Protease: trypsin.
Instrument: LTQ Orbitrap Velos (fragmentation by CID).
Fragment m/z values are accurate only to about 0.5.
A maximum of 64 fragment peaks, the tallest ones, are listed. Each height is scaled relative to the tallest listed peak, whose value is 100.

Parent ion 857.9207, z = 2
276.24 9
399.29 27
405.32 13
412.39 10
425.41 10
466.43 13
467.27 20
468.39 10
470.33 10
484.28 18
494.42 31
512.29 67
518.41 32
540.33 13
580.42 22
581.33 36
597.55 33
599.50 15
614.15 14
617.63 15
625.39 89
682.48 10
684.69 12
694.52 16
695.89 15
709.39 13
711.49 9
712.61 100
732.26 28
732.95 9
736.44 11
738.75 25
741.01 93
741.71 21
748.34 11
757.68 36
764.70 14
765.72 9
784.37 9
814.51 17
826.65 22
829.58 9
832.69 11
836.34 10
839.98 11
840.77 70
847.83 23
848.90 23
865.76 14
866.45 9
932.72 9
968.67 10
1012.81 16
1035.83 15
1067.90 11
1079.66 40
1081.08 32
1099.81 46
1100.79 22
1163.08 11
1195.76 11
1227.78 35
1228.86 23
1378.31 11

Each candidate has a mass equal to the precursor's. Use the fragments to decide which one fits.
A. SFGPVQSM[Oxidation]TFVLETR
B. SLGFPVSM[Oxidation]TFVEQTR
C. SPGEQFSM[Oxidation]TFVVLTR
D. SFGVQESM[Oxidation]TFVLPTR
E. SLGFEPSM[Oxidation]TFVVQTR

A
The b and y ions that match come to 13 for A, 4 for B, 5 for C, 6 for D and 6 for E.

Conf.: confident, 99%
Fragment annotation: y2 = 276.24, y3 = 405.32, b5-H2O = 470.33, y4 = 518.41, b6-NH3 or y5-H2O = 599.50, y5 = 617.63, y12^2 = 712.61, y13^2 = 741.01, y6 = 764.70, y6 iso1 = 765.72, y14^2 = 814.51, y7 = 865.76, y8 = 1012.81, y9 = 1099.81, y9 iso1 = 1100.79, y10 = 1227.78, y10 iso1 = 1228.86